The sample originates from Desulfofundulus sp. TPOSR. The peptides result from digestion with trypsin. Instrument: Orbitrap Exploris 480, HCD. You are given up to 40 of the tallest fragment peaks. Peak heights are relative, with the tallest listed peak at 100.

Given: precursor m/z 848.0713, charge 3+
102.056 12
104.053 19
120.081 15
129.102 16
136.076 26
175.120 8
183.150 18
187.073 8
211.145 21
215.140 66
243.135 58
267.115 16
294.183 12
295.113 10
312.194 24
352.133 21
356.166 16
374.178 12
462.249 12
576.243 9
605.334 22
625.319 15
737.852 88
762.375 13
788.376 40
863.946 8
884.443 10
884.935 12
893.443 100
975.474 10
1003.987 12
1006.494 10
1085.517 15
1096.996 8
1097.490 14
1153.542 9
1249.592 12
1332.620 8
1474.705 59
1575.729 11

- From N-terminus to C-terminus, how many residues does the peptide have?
  20 residues in total.

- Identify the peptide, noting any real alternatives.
  EIMYGYPITPQNEIMHYWTR (confident, 99%)

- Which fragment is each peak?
  a1 at 102.056 | Imm-M at 104.053 | Imm-Y at 136.076 | y1 at 175.120 | internal-PI-CO at 183.150 | internal-PI at 211.145 | a2 at 215.140 | b2 at 243.135 | internal-PIT-H2O at 294.183 | internal-MY at 295.113 | internal-PIT at 312.194 | internal-MYG at 352.133 | b3-H2O at 356.166 | b3 at 374.178 | y3 at 462.249 | y4 at 625.319 | y11 2+ at 737.852 | y5 at 762.375 | y12 2+ at 788.376 | y14-H2O 2+ at 884.443 | y14-NH3 2+ at 884.935 | y14 2+ at 893.443 | y7 at 1006.494 | y9 at 1249.592 | y11 at 1474.705 | y12 at 1575.729